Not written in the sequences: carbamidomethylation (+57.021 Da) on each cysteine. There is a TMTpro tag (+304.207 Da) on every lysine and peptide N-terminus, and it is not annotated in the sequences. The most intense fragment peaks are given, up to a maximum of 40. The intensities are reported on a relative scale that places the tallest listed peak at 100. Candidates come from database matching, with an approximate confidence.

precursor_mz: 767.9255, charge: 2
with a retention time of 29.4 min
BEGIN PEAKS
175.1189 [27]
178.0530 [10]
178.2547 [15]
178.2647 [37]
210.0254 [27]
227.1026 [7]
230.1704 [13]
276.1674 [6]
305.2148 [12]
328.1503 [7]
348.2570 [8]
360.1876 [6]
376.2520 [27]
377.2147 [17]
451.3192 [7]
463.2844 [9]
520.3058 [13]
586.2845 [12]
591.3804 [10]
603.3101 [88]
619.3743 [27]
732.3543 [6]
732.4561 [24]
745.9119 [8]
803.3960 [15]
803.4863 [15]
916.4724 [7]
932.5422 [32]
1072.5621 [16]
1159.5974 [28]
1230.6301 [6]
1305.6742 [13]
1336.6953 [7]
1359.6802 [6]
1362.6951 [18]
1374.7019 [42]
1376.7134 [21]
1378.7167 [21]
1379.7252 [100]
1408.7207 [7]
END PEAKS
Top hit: ASGVIAEPETTR
Est. probability: 99%
Calculated mass: 1533.8323 Da; Bond coverage: 10 of 11; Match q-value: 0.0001; Protein: Protein phosphatase Mn(2+)-dependent 1K (Ppm1k, Q8BXN7); Residues whose order the peaks leave open: P8-E9
Marked peaks: y1+ (175.1189) | internal EP (227.1026) | y2+ (276.1674) | intact tag (305.2148) | internal PET (328.1503) | a1+ (348.2570) | y3-NH3+ (360.1876) | b1+ (376.2520) | y3+ (377.2147) | b2+ (463.2844) | b3+ (520.3058) | y5-NH3+ (586.2845) | a4+ (591.3804) | y5+ (603.3101) | b4+ (619.3743) | y6+ (732.3543) | b5+ (732.4561) | y7+ (803.3960) | y8+ (916.4724) | b7+ (932.5422) | y10+ (1072.5621) | y11+ (1159.5974)

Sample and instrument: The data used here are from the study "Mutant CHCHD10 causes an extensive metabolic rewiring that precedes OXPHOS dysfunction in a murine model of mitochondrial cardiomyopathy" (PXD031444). Sampled organism(s): Mus musculus. Proteins were subjected to digestion with trypsin. Mass spectrometer Orbitrap Fusion Lumos, fragmentation HCD.